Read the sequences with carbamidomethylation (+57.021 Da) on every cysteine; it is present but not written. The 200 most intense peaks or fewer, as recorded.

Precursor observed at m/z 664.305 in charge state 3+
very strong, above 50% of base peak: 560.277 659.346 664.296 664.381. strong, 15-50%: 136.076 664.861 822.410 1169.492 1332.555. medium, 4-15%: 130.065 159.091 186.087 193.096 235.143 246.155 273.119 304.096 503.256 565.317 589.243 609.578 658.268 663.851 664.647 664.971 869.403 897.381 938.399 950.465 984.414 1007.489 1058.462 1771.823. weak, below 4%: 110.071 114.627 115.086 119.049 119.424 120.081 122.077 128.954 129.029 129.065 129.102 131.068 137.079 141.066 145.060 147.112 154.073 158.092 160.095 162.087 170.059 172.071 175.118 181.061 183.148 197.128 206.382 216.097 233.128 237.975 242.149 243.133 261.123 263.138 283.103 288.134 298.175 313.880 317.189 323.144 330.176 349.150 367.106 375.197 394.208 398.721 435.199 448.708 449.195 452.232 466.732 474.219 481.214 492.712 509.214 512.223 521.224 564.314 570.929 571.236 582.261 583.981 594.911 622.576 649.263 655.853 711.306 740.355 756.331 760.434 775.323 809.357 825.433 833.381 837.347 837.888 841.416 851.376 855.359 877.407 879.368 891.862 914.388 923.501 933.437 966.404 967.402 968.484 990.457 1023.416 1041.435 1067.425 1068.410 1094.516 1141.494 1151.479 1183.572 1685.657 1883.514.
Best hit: NAHSATT[+27.9949]WSGQYVGGAEAR
Posterior probability: 85%
PTMs: formylation on T7
Chemical formula: C84H123N27O30
Calculated monoisotopic mass: 1989.8929 Da
Cleavages seen: 15 of 18
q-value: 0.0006
Source protein: Streptavidin (P22629)
Protein positions: 109-127
Organism: Streptomyces avidinii
Measured neutral mass: 1989.893 Da
Order not fixed by the main ion series: N1-A2, S4-A5, G15-A16
Labelled peaks:
110.07 imm. H
129.07 int. GA
136.08 imm. Y
137.08 imm. Y 13C
145.06 int. SG
158.09 a2+
159.09 imm. W
160.10 imm. W 13C
175.12 y1+
186.09 b2+
235.14 int. YV-CO
246.16 y2+
263.14 int. YV
273.12 int. SGQ
323.14 b3+
330.18 y7++
349.15 int. GQY
375.20 y3+
449.20 b8++
466.73 y9-H2O++
481.21 b5+
492.71 b9++
503.26 y5+
521.22 b10++
560.28 y6+
582.26 b6+
658.27 b12-NH3++
659.35 y7+
711.31 b7+
822.41 y8+
879.37 b8-H2O+
897.38 b8+
933.44 y9-NH3+
950.47 y9+
966.40 b9-H2O+
967.40 b9-H2O+ 13C
984.41 b9+
990.46 y10-NH3+
1007.49 y10+
1023.42 b10-H2O+
1041.44 b10+
1094.52 y11+
1141.49 a11+
1151.48 b11-H2O+
1169.49 b11+
1332.56 b12+

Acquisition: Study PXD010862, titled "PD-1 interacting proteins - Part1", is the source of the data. The sample is from Mus musculus. Experimental condition: material: CD4+ effector T cells; extract: Strep-Tactin affinity purification of PD-1 complexes. Digestion enzyme: trypsin. Note that the instrument was Orbitrap Fusion Lumos. Fragment peaks have been charge-reduced to 1+ wherever their charge could be determined.